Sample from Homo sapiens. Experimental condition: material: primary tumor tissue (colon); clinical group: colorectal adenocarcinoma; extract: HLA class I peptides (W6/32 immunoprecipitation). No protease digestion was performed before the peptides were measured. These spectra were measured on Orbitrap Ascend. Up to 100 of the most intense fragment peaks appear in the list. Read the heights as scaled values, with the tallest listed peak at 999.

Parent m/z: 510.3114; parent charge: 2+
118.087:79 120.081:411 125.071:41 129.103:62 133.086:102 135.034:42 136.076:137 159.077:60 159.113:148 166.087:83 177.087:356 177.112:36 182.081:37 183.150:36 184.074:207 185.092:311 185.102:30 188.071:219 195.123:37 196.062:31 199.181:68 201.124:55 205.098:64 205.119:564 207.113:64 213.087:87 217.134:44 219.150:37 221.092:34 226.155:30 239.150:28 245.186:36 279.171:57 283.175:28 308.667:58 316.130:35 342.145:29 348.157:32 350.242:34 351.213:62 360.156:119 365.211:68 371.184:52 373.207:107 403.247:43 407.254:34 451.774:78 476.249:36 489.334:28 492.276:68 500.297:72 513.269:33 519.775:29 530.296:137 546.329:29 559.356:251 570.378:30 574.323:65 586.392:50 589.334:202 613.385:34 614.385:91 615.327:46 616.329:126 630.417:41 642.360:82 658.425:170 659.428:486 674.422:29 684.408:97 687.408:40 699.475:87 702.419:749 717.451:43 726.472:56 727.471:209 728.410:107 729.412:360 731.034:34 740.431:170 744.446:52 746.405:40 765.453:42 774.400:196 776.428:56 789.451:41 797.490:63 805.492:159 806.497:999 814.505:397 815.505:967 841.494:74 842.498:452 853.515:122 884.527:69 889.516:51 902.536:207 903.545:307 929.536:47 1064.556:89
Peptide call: KPYSILISV
Confidence: 99%
Mods: none
Elemental formula: C49H82N10O13
Calculated mass: 1018.6063 Da
Precursor mass error: +1.9 ppm
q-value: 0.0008
From protein: Lysosomal-trafficking regulator (LYST, Q99698)
Residues: 3626-3634
Species: Homo sapiens
Neutral mass: 1018.608 Da
Residues the ladder does not order: K1-P2, Y3-S4
Fragment ions:
ion	m/z
y1	118.09
Imm-Y	136.08
y2	205.12
b2	226.16
int PYS	348.16
b8 2+	451.77
b4	476.25
int PYSIL	574.32
b5	589.33
a6	674.42
b6-H2O	684.41
int PYSILI	687.41
b6	702.42
b7-H2O	797.49
b7	815.51
b8-H2O	884.53
b8	902.54
Probable co-eluting peptide: DPFVRLISA (2+), giving y2 177.09, b2 213.09, b3 360.16, y5 559.36, b5 615.33, y6 658.43, b6 728.41, y7 805.49, b7 841.49